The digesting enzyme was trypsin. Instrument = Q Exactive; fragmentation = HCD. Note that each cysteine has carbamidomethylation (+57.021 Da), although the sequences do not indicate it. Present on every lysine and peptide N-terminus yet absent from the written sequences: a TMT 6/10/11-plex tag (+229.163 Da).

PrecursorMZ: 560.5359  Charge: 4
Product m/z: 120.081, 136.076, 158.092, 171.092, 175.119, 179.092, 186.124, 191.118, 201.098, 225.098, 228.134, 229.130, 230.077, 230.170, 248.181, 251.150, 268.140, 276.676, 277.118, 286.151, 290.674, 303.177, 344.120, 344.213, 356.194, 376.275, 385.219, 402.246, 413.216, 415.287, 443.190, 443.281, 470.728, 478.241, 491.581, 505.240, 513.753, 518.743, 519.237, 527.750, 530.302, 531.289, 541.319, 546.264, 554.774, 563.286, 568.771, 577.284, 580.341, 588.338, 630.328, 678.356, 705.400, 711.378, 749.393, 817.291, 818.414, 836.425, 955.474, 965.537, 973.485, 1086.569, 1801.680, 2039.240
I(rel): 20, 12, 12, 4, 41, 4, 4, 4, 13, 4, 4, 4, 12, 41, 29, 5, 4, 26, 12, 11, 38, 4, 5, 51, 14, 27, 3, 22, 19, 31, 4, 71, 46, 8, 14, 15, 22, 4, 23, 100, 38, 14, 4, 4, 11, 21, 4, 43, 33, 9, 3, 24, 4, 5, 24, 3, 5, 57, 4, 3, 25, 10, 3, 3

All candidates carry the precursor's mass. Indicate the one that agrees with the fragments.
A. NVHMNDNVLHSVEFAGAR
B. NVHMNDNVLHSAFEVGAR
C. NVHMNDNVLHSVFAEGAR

B - NVHMNDNVLHSAFEVGAR. Matching the b and y ions to the spectrum gives 16 for A, 19 for B and 16 for C.

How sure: 99%
Annotation: 527.750 (b7^2+); 443.281 (b2); 836.425 (y8); 344.213 (b1); 470.728 (b6^2+); 577.284 (b8^2+); 175.119 (y1); 230.170 (cleaved tag); 290.674 (b3^2+); 580.341 (b3); 415.287 (a2); 973.485 (y9); 749.393 (y7); 678.356 (y6); 519.237 (b7-17^2+); 402.246 (y4); 120.081 (imm(F)); 413.216 (b5^2+); 531.289 (y5); 356.194 (b4^2+); 230.077 (int(ND)); 277.118 (int(FE)); 158.092 (y1-17); 286.151 (y3-17); 1086.569 (y10); 478.241 (y9-18^2+); 251.150 (int(LH)); 344.120 (int(NDN)); 711.378 (b4); 818.414 (y8-18); 229.130 (y2-17); 225.098 (int(HS)); 443.190 (int(NDNV)); 303.177 (y3); 518.743 (b7-18^2+); 955.474 (y9-18); 228.134 (int(VGA)); 568.771 (b8-17^2+); 385.219 (y4-17)